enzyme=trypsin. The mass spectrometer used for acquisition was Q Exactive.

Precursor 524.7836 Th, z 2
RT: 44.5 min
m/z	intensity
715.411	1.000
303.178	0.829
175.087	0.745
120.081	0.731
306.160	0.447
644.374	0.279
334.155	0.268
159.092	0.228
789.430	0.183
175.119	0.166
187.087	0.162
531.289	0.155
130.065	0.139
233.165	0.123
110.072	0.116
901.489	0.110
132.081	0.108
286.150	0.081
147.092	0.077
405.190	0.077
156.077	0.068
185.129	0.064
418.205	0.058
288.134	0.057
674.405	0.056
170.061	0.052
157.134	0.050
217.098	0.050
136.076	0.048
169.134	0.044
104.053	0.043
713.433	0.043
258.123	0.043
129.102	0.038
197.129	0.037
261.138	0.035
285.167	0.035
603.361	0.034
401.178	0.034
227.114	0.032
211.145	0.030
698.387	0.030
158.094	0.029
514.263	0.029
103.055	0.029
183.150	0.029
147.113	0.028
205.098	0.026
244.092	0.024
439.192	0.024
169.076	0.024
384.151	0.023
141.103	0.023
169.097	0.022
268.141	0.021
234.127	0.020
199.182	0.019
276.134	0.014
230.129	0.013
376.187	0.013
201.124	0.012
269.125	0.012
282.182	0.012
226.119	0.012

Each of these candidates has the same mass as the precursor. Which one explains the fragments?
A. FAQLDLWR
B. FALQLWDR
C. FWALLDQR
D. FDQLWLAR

C = FWALLDQR. The matched b and y ions number 2 for A, 2 for B, 9 for C and 2 for D.

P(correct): 99%
Matched peaks:
- imm(F), 120.081
- internal AL-28, 157.134
- y1-17, 158.094
- imm(W), 159.092
- y1, 175.119
- internal AL, 185.129
- internal WA-28, 230.129
- internal DQ, 244.092
- internal WA, 258.123
- y2-18, 285.167
- y2-17, 286.150
- y2, 303.178
- a2, 306.160
- b2, 334.155
- y3-17, 401.178
- b3, 405.190
- y3, 418.205
- y4-17, 514.263
- y4, 531.289
- y5, 644.374
- y6-17, 698.387
- y6, 715.411
- y7, 901.489
Likely interfering peptide: FIDAMLAIR [z=2] - b3 376.187, y5 603.361, y6 674.405, y7 789.430